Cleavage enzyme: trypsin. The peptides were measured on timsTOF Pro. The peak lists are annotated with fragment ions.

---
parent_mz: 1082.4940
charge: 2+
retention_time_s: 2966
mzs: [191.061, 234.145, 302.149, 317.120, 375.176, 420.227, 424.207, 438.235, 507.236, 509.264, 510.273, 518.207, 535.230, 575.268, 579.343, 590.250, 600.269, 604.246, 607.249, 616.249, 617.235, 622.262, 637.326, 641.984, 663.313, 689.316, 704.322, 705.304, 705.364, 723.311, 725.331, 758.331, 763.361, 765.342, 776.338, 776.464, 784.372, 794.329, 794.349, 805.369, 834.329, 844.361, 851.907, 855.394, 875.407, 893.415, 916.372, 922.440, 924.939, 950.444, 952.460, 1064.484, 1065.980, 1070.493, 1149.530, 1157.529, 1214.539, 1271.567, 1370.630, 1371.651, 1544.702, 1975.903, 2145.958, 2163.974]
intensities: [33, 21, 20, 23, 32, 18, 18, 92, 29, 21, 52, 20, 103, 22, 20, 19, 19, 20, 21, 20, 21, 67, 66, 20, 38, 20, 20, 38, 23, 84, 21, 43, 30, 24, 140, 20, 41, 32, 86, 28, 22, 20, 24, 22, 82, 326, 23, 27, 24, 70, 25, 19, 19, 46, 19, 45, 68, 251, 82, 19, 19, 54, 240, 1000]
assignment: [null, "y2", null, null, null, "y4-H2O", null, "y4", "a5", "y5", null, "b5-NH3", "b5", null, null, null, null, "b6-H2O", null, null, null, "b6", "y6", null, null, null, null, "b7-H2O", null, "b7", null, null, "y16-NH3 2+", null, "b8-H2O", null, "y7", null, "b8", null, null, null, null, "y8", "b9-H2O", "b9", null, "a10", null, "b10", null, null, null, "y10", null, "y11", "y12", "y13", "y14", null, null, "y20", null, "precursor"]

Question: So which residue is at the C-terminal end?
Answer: Lysine (K)

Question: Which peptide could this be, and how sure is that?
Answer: GMQFASTAVGGSSQAM(+15.99)QAGFSK
Assignment confidence: 0.99
Not ruled out: nothing close

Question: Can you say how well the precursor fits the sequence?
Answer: Theoretical m/z 1082.4935; mass error +0.4 ppm.